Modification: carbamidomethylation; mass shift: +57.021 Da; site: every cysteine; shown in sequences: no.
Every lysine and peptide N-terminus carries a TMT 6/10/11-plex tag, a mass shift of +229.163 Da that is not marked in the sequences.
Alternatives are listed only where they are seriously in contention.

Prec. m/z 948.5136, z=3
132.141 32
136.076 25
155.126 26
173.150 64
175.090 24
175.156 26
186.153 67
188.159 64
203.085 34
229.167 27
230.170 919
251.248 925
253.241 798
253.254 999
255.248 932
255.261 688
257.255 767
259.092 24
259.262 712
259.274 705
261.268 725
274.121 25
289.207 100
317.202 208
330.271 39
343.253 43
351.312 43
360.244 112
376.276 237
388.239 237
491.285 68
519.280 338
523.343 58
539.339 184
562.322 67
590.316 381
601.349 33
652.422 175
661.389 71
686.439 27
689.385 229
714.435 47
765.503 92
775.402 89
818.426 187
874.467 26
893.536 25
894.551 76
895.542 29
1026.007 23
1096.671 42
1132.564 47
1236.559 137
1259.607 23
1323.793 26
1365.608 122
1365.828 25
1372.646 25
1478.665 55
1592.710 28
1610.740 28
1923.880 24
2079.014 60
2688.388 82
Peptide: SAMAVEESSDEINKEILYK (confidence 0.99)
Formula: C116[13C]12H210N25[15N]3O41S; Calculated mass: 2842.5243 Da; Precursor error: -1.9 ppm; Matched intensity: 33%; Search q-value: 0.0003; Taxon: Mytilus galloprovincialis; Measured neutral mass: 2842.519 Da; Stretches of unproven order: E7-D10, I12-K14
Identified fragments: {"136.076": "immonium Y", "230.170": "tag ion", "274.121": "internal AMA", "289.207": "a1", "317.202": "b1", "360.244": "a2", "376.276": "y1", "388.239": "b2", "491.285": "a3", "519.280": "b3", "539.339": "y2", "562.322": "a4", "590.316": "b4", "601.349": "internal NKE", "652.422": "y3", "661.389": "a5", "689.385": "b5", "714.435": "internal EINK", "765.503": "y4", "818.426": "b6", "894.551": "y5", "1236.559": "b10", "1365.608": "b11", "2079.014": "b15"}

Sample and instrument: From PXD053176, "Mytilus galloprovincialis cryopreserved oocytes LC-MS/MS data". The sample was sourced from Mytilus galloprovincialis. The sample: material: oocytes; multiplexed conditions: seawater control, DMSO 1.5 M, ethylene glycol 1.5 M, each cryoprotectant with flash freezing or monitored slow freezing; fraction: 4. Proteins were digested with trypsin. Instrument | LTQ Orbitrap Elite.